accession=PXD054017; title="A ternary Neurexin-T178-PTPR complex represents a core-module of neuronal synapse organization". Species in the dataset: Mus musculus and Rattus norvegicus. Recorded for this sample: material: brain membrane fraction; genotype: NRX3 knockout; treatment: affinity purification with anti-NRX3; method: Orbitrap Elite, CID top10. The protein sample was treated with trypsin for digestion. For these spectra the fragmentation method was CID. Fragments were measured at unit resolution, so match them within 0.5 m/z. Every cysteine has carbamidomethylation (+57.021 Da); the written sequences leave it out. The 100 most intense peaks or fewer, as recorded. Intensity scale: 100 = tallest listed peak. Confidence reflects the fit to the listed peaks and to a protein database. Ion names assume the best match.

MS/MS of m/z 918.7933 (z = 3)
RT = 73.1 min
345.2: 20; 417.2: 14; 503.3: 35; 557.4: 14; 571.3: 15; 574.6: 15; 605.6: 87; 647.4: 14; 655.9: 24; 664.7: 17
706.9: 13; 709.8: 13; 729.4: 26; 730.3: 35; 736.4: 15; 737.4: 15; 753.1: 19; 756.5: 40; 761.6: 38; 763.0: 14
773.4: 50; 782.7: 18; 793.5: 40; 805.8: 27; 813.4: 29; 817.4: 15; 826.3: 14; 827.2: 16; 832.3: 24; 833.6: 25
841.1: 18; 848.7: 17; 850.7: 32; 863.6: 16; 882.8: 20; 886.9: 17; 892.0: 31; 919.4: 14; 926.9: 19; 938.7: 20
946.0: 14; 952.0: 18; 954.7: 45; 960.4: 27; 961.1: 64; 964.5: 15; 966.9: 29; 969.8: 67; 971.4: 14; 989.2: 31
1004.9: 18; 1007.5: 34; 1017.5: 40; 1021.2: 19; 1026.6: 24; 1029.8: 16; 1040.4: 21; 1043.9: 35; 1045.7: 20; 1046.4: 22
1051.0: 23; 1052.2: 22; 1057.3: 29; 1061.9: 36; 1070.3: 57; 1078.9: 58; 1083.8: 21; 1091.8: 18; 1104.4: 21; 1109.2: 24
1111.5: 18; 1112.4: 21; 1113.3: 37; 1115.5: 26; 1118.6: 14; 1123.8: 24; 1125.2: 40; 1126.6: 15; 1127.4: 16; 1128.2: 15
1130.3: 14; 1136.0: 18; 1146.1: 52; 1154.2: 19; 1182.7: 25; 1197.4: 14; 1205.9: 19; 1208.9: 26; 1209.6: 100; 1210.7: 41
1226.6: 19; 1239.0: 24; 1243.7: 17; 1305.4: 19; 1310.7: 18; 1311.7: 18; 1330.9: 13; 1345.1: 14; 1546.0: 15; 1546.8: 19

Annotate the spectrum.
345.2 y3; 736.4 y6; 793.5 y7; 1112.4 y10; 1209.6 y11; 605.6 y11^2; 1310.7 y12; 655.9 y12^2; 756.5 y14^2; 863.6 y16^2; 969.8 y18^2; 1026.6 y19^2; 1070.3 y20^2; 1126.6 y21^2; 503.3 b4; 817.4 b7; 1243.7 b11; 1546.0 b14; 773.4 b14^2; 850.7 b16^2; 1091.8 b20^2; 1205.9 b22^2; 1226.6 b11-17; 1210.7 y11+i; 1311.7 y12+i

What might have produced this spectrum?
FLLEISNPDTISNTPGFDGYIDLGR [near certain, 99%]

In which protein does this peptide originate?
RAS protein activator like 2 (Rasal2, E9PW37, Mus musculus), residues 694 to 718; it is shared, with other genes numbering 1.

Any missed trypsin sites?
None present.